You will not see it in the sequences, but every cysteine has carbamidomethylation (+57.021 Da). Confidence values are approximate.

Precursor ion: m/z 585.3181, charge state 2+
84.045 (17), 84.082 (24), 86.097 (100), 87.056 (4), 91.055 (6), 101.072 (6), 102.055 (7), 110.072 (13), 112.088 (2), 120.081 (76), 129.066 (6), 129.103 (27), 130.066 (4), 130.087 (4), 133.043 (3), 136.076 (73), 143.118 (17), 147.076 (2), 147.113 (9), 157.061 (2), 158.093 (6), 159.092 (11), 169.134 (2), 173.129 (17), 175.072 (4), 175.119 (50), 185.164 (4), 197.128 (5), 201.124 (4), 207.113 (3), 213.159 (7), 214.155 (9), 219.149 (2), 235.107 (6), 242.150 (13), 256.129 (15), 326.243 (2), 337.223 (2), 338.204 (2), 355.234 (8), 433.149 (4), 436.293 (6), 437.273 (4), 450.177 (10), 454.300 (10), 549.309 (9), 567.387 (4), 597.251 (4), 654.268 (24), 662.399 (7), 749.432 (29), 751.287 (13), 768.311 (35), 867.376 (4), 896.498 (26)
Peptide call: SSVFSLFNLR
Match confidence: 0.99
Elemental formula: C54H84N14O15; Calculated monoisotopic mass: 1168.6241 Da; Share of listed intensity explained: 48%; Observed mass: 1168.622 Da
Peak labels: 86.10 is L/I immonium, 87.06 is N immonium, 112.09 is R-17 immonium, 120.08 is F immonium, 147.08 is a2, 157.06 is b2-18, 158.09 is y1-17, 173.13 is int(SL-28), 175.07 is b2, 175.12 is y1, 201.12 is int(SL), 207.11 is int(FS-28), 235.11 is int(FS), 256.13 is b3-18, 549.31 is y4, 662.40 is y5, 749.43 is y6, 896.50 is y7

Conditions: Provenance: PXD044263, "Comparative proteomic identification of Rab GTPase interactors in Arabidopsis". Taxon: Arabidopsis thaliana. Liquid-grown seedling roots treated with NAA; DTSSP crosslinking, microsome solubilisation in CHAPS, anti-GFP magnetic bead co-IP; short SDS-PAGE, in-gel trypsin digestion; C18 nanoLC 60 min gradient, Q Exactive HF, top-12 HCD. Sample conditions: strain: Col-0; material: roots; treatment: naphthyl acetic acid; dose: 5 µM; time: 3 days after treatment (17 days growth); medium: 0.3x Murashige and Skoog, 1% sucrose, liquid; extract: anti-GFP co-immunoprecipitation of crosslinked microsomes. Digestion enzyme: trypsin.